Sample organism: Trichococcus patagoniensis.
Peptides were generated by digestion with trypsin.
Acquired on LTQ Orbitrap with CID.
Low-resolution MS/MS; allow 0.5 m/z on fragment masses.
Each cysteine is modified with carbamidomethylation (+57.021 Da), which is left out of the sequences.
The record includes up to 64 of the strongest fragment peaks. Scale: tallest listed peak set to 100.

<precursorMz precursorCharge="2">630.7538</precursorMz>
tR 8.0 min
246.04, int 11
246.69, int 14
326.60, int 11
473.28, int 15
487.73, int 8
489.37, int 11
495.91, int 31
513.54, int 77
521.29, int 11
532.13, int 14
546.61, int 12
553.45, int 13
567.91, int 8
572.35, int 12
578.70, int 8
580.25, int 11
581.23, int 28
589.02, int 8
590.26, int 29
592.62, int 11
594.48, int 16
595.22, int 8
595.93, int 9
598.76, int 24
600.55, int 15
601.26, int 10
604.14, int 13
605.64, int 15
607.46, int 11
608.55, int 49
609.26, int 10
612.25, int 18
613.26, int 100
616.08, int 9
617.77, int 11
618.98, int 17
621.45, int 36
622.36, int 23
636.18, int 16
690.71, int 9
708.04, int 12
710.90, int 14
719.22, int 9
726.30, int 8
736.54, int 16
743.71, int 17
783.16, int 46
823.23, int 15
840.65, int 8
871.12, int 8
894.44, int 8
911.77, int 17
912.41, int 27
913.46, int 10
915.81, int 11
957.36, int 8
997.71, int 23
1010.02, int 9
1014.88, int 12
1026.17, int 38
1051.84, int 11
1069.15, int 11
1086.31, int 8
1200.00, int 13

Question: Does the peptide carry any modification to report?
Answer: Yes, this peptide has oxidation on M5 and oxidation on M6.

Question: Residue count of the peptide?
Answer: Its length is 10 residues.

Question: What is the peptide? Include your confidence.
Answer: AYNEM(ox)M(ox)NEAR - 0.99

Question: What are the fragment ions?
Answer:
- y2, 246.04
- y4, 489.37
- y8²⁺, 513.54
- y9²⁺, 595.22
- p-H2O²⁺, 621.45
- y5, 636.18
- y6, 783.16
- y7-H2O, 894.44
- y7, 912.41
- y7 iso1, 913.46
- y8, 1026.17
- b9, 1086.31

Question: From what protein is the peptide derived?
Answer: UPF0145 protein C8U37_11163 (C8U37_11163, A0A2T5IJH6), residues 48 to 57.

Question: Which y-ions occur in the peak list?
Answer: y2, y4, y5, y6, y7, y8 and y9.

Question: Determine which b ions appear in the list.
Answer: b9.

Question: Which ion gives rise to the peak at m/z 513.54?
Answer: m/z 513.54: y8²⁺, the last 8 residues (NEMMNEAR), charge 2+.